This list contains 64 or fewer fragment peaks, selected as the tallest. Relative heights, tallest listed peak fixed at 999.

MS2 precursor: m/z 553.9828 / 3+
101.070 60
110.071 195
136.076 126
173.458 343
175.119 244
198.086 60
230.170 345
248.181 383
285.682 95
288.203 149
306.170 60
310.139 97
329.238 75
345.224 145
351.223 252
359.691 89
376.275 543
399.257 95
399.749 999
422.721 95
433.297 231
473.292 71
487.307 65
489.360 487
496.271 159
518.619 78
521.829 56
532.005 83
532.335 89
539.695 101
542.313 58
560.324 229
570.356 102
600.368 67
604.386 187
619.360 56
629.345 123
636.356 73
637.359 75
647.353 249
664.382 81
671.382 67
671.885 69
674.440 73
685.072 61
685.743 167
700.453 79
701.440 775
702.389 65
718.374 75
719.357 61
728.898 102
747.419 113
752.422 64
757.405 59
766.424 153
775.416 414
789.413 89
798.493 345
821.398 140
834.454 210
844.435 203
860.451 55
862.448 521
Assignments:
- y1, 376.28
- y2, 489.36
- y3, 604.39
- y4, 701.44
- y4^2, 351.22
- y5, 798.49
- y5^2, 399.75
- b1, 329.24
- b3, 473.29
- b4, 560.32
- b5, 647.35
- b6, 775.42
- b7, 862.45
- b4-18, 542.31
- b5-18, 629.35
- b6-18, 757.41
- b7-18, 844.44
- a5, 619.36
- a6, 747.42
- a7, 834.45
- int(PPN(deam)), 310.14
- imm(Q), 101.07
- tag ion, 230.17
Candidate peptides:
1. (tmt)-VSGSSQSPPN(deam)LK(tmt), 99%
Elemental formula: C66[13C]8H124N16[15N]2O24
Theoretical neutral mass: 1658.9245 Da
Explained intensity: 58%
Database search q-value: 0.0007
Protein match: A-kinase anchor protein 3 (AKAP3, O75969)
Protein positions: 202-213
Protein's organism: Homo sapiens
Measured neutral mass: 1658.927 Da

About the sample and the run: Species of origin: Homo sapiens. Sample conditions: material: sperm from semen; clinical group: normal. Peptides were generated by digestion with trypsin. Spectra were acquired by HCD fragmentation; the instrument was Orbitrap Fusion.